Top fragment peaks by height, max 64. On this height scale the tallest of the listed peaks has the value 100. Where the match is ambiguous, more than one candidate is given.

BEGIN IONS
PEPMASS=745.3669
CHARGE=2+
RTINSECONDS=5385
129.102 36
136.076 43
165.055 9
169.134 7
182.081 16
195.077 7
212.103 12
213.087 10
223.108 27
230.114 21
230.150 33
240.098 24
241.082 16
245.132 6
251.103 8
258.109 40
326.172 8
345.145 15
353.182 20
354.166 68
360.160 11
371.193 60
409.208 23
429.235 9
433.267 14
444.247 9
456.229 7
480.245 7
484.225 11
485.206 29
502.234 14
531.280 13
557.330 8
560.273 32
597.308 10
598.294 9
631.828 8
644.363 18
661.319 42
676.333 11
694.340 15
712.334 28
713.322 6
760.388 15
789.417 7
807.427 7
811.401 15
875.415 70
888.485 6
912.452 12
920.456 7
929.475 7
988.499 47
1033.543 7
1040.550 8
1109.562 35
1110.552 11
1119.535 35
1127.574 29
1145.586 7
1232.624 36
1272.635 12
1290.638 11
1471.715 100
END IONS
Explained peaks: 182.081 y1, 345.145 y2, 560.273 y4, 661.319 y5, 760.388 y6, 875.415 y7, 988.499 y8, 1119.535 y9, 1232.624 y10, 258.109 b2, 371.193 b3, 502.234 b4, 1145.586 b10, 240.098 b2-H2O, 241.082 b2-NH3, 353.182 b3-H2O, 354.166 b3-NH3, 484.225 b4-H2O, 485.206 b4-NH3, 597.308 b5-H2O, 598.294 b5-NH3, 712.334 b6-H2O, 713.322 b6-NH3, 811.401 b7-H2O, 912.452 b8-H2O, 1040.550 b9-H2O, 1127.574 b10-H2O, 1290.638 b11-H2O, 230.114 a2, 223.108 internal-SY-CO, 230.150 internal-TK, 245.132 internal-LM, 251.103 internal-SY, 360.160 internal-MID, 429.235 internal-IDVT, 444.247 internal-DVTK, 480.245 internal-TKSY, 136.076 imm(Y)
Peptide matches:
1. QELMIDVTKSYY	99%
Mods: none | Monoisotopic mass: 1488.7170 Da | Cleavages seen: 9 of 11 | From protein: Dynactin subunit 5 (DCTN5, Q9BTE1) | Neutral mass: 1488.719 Da | Stretches of unproven order: Q1-E2, K9-S10

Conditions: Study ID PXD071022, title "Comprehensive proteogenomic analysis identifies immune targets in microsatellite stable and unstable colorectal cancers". The sample was taken from Homo sapiens. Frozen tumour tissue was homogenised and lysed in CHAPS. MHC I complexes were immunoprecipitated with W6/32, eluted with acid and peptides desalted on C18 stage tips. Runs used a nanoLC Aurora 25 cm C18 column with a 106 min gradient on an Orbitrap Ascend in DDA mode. Sample details: material: primary tumor tissue (sigmoid colon); clinical group: colon adenocarcinoma; extract: HLA class I peptides (W6/32 immunoprecipitation). There was no protease digestion in this experiment. Instrument for these spectra: Orbitrap Ascend.